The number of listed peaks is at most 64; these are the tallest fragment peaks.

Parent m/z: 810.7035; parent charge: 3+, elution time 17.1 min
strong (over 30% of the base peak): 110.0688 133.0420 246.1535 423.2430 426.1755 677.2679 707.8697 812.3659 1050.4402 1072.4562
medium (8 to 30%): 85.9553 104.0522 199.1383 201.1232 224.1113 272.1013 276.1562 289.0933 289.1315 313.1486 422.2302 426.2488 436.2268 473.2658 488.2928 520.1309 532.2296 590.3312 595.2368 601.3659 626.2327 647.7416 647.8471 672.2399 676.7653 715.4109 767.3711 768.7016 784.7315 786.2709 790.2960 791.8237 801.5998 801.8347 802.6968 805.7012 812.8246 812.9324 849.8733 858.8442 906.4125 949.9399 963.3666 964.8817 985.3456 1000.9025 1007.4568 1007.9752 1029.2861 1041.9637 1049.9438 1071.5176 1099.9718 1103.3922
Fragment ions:
| m/z | ion |
|---|---|
| 246.1535 | y2 |
| 426.2488 | y7++ |
| 590.3312 | y10++ |
| 647.8471 | y11++ |
| 949.9399 | y16++ |
| 1007.4568 | y17++ |
| 1071.5176 | y18++ |
| 289.0933 | b3 |
| 626.2327 | b11++ |
| 858.8442 | b15++ |
| 520.1309 | internal-DC(+57.02)ED |
| 110.0688 | imm H |
| 133.0420 | imm C(cam) |
Possible peptides:
- GAC(+57.02)KDSIDC(+57.02)EDITNHNILQAR (fairly high)
Modifications: carbamidomethylation on C3 and carbamidomethylation on C9
Molecular formula: C97H160N32O37S2
Theoretical neutral mass: 2429.1064 Da
Precursor mass error: -7.3 ppm
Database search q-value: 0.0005
Protein's organism: Equus caballus
Neutral mass: 2429.089 Da

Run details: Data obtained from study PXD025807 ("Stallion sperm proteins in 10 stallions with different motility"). This one is from Equus caballus. The sample: material: spermatozoa; method: reversed-phase UHPLC, positive ESI, Q-TOF, auto MS/MS, label-free. Proteins were subjected to digestion with trypsin. MS/MS fragmentation: CID.